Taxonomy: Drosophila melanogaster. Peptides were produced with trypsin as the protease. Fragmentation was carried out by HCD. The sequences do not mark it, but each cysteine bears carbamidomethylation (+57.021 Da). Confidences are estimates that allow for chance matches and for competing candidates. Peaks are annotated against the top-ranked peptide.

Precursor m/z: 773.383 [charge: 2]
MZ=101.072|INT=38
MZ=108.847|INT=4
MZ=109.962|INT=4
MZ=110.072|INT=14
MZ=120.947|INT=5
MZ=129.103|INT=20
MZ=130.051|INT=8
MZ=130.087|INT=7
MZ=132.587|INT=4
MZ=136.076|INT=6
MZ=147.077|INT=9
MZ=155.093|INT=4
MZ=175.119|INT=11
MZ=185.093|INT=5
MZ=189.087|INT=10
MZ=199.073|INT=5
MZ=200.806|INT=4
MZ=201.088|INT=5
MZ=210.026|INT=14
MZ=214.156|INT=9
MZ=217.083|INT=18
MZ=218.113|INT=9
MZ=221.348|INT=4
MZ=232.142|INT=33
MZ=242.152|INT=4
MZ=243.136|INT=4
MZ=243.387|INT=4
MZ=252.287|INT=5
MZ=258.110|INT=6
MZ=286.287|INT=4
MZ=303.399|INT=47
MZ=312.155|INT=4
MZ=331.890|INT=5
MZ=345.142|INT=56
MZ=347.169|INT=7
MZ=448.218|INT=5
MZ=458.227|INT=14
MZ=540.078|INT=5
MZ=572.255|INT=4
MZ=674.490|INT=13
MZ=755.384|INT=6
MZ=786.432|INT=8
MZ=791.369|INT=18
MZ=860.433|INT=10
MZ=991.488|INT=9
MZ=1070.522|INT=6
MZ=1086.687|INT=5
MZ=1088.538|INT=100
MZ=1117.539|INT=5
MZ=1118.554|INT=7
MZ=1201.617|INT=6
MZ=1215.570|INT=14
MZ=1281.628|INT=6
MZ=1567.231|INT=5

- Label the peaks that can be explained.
  175.119 [y1 +R] | 232.142 [y2 +G] | 347.169 [y3 +N[+0.9840]] | 448.218 [y4 +T] | 791.369 [y7 +SQQ] | 991.488 [y9 +SI] | 1088.538 [y10 +P] | 1201.617 [y11 +L] | 217.083 [b2 +SE] | 345.142 [b3 +Q] | 458.227 [b4 +L] | 1070.522 [y10-H2O] | 199.073 [b2-H2O] | 189.087 [a2] | 185.093 [internal PS] | 214.156 [internal QL-CO] | 242.152 [internal QL] | 258.110 [internal EQ] | 101.072 [immonium Q]

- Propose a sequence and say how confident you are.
  SEQLPSISQQTN[+0.9840]GR
Probability correct: 0.99
Competing matches: none found